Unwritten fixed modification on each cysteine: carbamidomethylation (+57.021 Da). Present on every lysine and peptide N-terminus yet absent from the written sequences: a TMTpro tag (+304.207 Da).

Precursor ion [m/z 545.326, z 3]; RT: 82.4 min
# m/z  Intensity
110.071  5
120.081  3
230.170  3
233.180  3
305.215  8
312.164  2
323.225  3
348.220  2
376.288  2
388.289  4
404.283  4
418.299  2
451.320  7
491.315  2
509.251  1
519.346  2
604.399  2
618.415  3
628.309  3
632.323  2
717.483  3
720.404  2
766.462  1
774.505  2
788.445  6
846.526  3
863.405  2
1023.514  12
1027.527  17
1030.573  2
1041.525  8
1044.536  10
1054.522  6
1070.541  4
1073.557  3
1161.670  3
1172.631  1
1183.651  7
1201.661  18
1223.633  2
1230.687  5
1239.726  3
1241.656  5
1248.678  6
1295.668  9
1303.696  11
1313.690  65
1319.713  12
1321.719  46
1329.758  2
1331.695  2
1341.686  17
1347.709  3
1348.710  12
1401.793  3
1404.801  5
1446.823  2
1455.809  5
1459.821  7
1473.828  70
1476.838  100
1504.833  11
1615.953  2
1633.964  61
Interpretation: VSILESLDK and a sodium ion in place of a proton (+21.982 Da), position not fixed by the fragments [40%]
Identified fragments: 451.320: y1 | 766.462: y4 | 1030.573: y6 | 1230.687: y8 | 404.283: b1 | 491.315: b2 | 604.399: b3 | 717.483: b4 | 1183.651: b8 | 376.288: a1 | 1633.964: parent | 305.215: whole tag

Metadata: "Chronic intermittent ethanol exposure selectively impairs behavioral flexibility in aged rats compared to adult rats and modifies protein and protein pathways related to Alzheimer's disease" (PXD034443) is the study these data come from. Derived from Rattus norvegicus. The sample: material: hippocampus; time: aged (70 weeks old at start); tmt mix: ethanol gavage and water gavage rats; fraction: 9. Digestion: trypsin. The mass spectrometer used for acquisition was Q Exactive HF.